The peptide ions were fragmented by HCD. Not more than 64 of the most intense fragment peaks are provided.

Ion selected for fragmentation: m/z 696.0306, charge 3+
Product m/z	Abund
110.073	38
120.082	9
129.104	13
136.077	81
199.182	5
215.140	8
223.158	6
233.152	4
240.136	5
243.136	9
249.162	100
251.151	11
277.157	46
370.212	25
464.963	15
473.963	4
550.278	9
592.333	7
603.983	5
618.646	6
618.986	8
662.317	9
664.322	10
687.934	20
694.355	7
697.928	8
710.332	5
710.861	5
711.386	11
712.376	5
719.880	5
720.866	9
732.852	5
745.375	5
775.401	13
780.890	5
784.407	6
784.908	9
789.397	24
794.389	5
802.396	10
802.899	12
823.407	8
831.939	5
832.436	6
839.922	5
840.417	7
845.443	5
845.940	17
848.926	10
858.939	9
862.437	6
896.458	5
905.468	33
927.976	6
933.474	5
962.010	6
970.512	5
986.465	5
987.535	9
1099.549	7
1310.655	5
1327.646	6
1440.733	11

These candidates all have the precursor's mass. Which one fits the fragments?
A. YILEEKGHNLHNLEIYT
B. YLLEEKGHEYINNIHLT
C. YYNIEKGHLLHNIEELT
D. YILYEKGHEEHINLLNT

YLLEEKGHEYINNIHLT, choice B.

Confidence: 0.99
Fragment assignments:
- 110.073: immonium H
- 136.077: immonium Y
- 215.140: y(2)-H2O
- 223.158: internal IH-CO
- 233.152: y(2)
- 243.136: internal LE
- 249.162: a(2)
- 251.151: internal IH
- 277.157: b(2)
- 370.212: y(3)
- 550.278: b(9)^2+
- 603.983: y(15)^3+
- 694.355: y(6)-NH3
- 711.386: y(6)
- 719.880: y(12)^2+
- 745.375: b(12)^2+
- 775.401: y(13)-H2O^2+
- 784.407: y(13)^2+
- 784.908: y(13)^2+ isotope
- 802.396: b(13)^2+
- 802.899: b(13)^2+ isotope
- 839.922: y(14)-H2O^2+
- 840.417: y(14)-NH3^2+
- 848.926: y(14)^2+
- 858.939: b(14)^2+
- 896.458: y(15)-H2O^2+
- 905.468: y(15)^2+
- 962.010: y(16)^2+
- 970.512: b(8)
- 987.535: y(8)
- 1099.549: b(9)
- 1310.655: y(11)